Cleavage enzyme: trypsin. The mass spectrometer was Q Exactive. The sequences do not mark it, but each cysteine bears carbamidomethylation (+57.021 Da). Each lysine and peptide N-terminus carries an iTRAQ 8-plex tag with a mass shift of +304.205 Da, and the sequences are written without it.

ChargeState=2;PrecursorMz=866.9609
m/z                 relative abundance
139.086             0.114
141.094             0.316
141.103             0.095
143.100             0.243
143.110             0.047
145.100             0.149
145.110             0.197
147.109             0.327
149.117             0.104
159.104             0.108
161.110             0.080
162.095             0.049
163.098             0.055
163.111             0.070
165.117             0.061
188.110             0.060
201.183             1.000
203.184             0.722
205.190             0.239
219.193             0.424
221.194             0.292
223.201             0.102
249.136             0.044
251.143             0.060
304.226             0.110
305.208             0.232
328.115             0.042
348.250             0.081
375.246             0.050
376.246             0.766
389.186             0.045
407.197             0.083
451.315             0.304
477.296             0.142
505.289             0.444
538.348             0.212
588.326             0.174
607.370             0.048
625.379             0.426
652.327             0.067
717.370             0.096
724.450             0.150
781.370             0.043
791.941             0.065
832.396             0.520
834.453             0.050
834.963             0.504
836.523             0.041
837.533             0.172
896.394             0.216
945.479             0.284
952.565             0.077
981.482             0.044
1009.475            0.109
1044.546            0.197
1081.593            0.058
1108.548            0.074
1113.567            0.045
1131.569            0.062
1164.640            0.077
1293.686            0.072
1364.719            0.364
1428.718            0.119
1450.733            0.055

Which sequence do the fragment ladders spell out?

Precursor record: m/z 866.9609 | charge 2+ | neutral mass 1731.907 Da.

Here is the y series, read from the C-terminus and starting from water plus a proton (19.018):
y1 451.315: +432.297 = K(+304.21)
y2 538.348: +87.033 = S
y3 625.379: +87.031 = S
y4 724.450: +99.071 = V
y5 837.533: +113.083 = L/I
y6 952.565: +115.032 = D
y7 1081.593: +129.028 = E
From: last y ion; to: whole peptide (MH+); difference: 651.32 = a gap (residues unknown)

Series: b; read from: N-terminus; start: a proton (1.007):
b1 376.246: +375.239 = A with the terminal +304.21
b2 505.289: +129.043 = E
b3 652.327: +147.038 = M(+15.99)
b4 781.370: +129.043 = E
b5 896.394: +115.024 = D
b6 1009.475: +113.081 = L/I
b7 1108.548: +99.073 = V
Beyond the last b ion, up to the whole peptide (MH+, less water): 606.36 = a gap (residues unknown)

The matching sequence is AEM[Oxidation]EDLVSSK, which has a calculated mass of 1731.917 Da. The ladders do not distinguish L from I.

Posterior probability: 99%
Peak annotations: [(451.315, "y(1)"), (538.348, "y(2)"), (625.379, "y(3)"), (724.450, "y(4)"), (837.533, "y(5)"), (952.565, "y(6)"), (1081.593, "y(7)"), (376.246, "b(1)"), (505.289, "b(2)"), (652.327, "b(3)"), (781.370, "b(4)"), (896.394, "b(5)"), (1009.475, "b(6)"), (1108.548, "b(7)"), (607.370, "y(3)-H2O"), (1164.640, "y(8)-CH4SO"), (1293.686, "y(9)-CH4SO"), (588.326, "b(3)-CH4SO"), (717.370, "b(4)-CH4SO"), (832.396, "b(5)-CH4SO"), (945.479, "b(6)-CH4SO"), (1044.546, "b(7)-CH4SO"), (348.250, "a(1)"), (477.296, "a(2)"), (981.482, "a(6)"), (834.963, "prec-CH4SO++")]